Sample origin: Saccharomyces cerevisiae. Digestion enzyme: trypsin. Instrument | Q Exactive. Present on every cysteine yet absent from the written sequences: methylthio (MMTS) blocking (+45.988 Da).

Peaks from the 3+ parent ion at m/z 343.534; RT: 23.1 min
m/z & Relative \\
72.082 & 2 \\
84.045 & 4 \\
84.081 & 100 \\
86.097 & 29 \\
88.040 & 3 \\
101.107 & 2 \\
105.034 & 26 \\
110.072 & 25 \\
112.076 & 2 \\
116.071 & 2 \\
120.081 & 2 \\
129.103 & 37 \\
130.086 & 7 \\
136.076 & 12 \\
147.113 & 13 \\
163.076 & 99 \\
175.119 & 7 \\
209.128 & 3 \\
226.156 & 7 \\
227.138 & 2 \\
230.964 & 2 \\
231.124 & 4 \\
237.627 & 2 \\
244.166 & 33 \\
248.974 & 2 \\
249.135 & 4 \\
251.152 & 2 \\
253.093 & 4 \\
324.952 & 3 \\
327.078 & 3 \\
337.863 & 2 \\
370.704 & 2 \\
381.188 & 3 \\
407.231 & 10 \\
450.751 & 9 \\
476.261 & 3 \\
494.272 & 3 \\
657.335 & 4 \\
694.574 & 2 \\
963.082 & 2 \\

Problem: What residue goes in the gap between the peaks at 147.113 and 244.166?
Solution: Subtraction gives 97.053, which matches the residue mass of proline (P) (97.053).

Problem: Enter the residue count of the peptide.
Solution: The peptide is 8 residues long.

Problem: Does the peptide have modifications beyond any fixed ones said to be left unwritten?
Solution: No, nothing to report.

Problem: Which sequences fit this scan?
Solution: KHDKLYPK [very strong, 98%]

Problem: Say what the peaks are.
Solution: 84.08 [immonium K-NH3] | 86.10 [immonium L/I] | 88.04 [immonium D] | 101.11 [a1] | 110.07 [immonium H] | 129.10 [y1-H2O] | 130.09 [y1-NH3] | 136.08 [immonium Y] | 147.11 [y1] | 226.16 [y2-H2O] | 227.14 [y2-NH3] | 244.17 [y2] | 249.14 [b2-NH3] | 337.86 [prec-NH3(3+)] | 381.19 [b3] | 407.23 [y3] | 450.75 [y7(2+)] | 494.27 [HDKL internal]

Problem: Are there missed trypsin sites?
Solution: 2, namely after K1 and K4.

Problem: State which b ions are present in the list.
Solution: b3.

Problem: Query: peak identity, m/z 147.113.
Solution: The ion observed at m/z 147.113 is y1. It represents the last residue (K), charge 1+.